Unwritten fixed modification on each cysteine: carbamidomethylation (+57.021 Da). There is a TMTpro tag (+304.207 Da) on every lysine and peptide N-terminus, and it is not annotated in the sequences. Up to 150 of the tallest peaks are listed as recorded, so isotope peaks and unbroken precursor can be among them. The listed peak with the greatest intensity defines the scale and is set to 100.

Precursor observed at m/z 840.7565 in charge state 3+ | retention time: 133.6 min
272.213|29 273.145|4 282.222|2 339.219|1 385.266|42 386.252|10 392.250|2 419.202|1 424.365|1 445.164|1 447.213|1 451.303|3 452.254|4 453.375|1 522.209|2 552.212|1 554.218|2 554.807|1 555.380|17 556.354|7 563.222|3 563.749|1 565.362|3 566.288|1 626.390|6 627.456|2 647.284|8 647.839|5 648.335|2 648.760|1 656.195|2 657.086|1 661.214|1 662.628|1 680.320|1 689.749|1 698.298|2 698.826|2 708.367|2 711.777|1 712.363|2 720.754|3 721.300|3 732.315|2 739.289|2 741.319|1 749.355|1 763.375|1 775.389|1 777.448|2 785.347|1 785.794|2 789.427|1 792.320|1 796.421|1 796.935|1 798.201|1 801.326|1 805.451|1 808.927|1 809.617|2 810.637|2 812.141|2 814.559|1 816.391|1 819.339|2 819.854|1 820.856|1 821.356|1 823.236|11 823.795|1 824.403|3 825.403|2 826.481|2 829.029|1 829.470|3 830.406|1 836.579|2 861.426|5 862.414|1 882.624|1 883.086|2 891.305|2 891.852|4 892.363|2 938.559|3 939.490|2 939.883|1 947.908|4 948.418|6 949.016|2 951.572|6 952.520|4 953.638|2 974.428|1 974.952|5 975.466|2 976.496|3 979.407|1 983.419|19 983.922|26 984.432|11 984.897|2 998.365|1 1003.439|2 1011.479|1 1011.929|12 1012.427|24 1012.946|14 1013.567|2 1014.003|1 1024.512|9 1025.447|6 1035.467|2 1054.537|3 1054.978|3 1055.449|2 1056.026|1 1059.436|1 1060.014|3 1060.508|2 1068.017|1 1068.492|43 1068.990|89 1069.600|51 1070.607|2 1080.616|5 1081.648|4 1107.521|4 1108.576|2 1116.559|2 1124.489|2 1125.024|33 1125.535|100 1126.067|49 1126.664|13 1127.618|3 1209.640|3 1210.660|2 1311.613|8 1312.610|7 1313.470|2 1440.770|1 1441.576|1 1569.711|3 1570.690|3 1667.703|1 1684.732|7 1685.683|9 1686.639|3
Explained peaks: y3 (385.266) | b1 (392.250) | y5 (555.380) | y6 (626.390) | y14(2+) (830.406) | b5 (861.426) | y9 (951.572) | b6 (1024.512) | y18-H2O(2+) (1056.026) | y10 (1080.616) | b7-H2O (1107.521) | b7 (1125.535) | y11 (1209.640) | y11 isotope (1210.660) | b8 (1311.613) | b8 isotope (1312.610) | b10 (1569.711) | b10 isotope (1570.690) | b11-NH3 (1667.703) | b11 (1684.732)
Peptide: SPNEEYTWEEDPLAGIIPR, confident, 99%
Mods: only the fixed ones
Formula: C107[13C]7H171N25[15N]2O37
Monoisotopic mass: 2519.2505 Da
Mass error: -1.1 ppm
Bonds covered: 11 of 18
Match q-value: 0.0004
From protein: Kinesin-like protein KIF11 (KIF11, P52732)
Observed mass: 2519.248 Da
Stretches of unproven order: P2-E5, P12-L13, G15-I16, I17-R19

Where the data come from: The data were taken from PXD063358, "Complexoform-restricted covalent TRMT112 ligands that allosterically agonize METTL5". Material from Homo sapiens was analysed. The sample: strain: Ramos; material: cells; extract: streptavidin enrichment of probe-labelled proteins (protein-directed ABPP); method: TMT multiplex, MS3, Orbitrap; multiplexed conditions: DMSO or competitors FWG-1A, FWG-1B, FWG-2A, FWG-2B (50 µM, 3 h) followed by alkyne probes FWG-3A, FWG-3B, FWG-4A, FWG-4B (10 µM, 1 h); fraction: 05. Proteolysis: trypsin. The fragmentation method was CID.